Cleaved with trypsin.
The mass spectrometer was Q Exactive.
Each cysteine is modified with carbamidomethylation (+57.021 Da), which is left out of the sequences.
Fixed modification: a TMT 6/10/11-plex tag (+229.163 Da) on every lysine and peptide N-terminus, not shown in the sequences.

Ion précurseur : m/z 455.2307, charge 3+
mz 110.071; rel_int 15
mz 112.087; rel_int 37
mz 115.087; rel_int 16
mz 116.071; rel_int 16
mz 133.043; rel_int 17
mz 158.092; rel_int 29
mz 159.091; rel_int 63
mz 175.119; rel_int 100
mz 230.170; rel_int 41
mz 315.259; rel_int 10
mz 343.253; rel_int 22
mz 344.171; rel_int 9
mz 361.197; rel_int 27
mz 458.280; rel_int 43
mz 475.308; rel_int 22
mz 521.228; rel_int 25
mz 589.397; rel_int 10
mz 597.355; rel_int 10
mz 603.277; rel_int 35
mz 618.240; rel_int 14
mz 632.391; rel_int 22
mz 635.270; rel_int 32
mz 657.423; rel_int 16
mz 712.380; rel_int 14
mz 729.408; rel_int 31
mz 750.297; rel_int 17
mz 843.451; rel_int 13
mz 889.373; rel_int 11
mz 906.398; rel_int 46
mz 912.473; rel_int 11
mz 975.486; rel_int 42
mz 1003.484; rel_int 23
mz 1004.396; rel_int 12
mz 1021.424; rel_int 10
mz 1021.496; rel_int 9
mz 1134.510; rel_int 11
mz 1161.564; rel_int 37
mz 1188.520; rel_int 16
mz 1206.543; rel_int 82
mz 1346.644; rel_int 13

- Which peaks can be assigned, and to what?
  y1 +R = 175.119 | y2 +W = 361.197 | y3 +C = 521.228 | y4 +N = 635.270 | y5 +D = 750.297 | y6 +R = 906.398 | y7 +D = 1021.424 | b1 +I = 343.253 | b2 +D = 458.280 | b4 +RD = 729.408 | b5 +N = 843.451 | b6 +C = 1003.484 | y1-17 = 158.092 | y2-17 = 344.171 | y4-17 = 618.240 | y6-17 = 889.373 | y7-17 = 1004.396 | b3-17 = 597.355 | b4-17 = 712.380 | a1 = 315.259 | a6 = 975.486 | R-17 immonium = 112.087 | C(cam) immonium = 133.043 | W immonium = 159.091 | cleaved tag = 230.170

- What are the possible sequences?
  IDRDNCWR (confident)